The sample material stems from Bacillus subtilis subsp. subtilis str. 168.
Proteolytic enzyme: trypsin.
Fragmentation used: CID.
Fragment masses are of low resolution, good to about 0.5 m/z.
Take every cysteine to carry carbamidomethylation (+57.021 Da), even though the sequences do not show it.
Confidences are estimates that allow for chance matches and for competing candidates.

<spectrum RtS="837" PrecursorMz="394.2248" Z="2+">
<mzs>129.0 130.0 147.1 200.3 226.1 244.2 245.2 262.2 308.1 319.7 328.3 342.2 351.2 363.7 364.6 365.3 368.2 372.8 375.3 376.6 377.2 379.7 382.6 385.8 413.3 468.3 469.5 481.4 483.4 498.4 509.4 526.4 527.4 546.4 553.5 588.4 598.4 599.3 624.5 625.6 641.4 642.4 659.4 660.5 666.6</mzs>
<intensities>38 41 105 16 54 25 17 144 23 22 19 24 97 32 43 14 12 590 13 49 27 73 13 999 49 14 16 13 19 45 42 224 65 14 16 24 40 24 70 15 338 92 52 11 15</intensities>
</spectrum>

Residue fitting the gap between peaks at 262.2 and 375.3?
The two peaks differ by 113.1; this matches leucine or isoleucine (L/I), residue mass 113.1.

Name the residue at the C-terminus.
Lysine, K.

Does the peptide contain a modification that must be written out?
Yes (carbamylation on the N-terminus).

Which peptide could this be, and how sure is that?
* [Carbamyl]-RAAAIDK (confidence 85%)

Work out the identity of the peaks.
{"y1": 147.1, "y2": 262.2, "y3": 375.3, "y6": 588.4, "b3": 342.2, "b4": 413.3, "b5": 526.4, "b6": 641.4, "y1-H2O": 129.0, "y2-H2O": 244.2, "b5-NH3": 509.4, "b6-NH3": 624.5, "a5": 498.4, "b5 iso1": 527.4, "b6-NH3 iso1": 625.6, "b6 iso1": 642.4}

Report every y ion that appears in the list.
y1, y2, y3 and y6.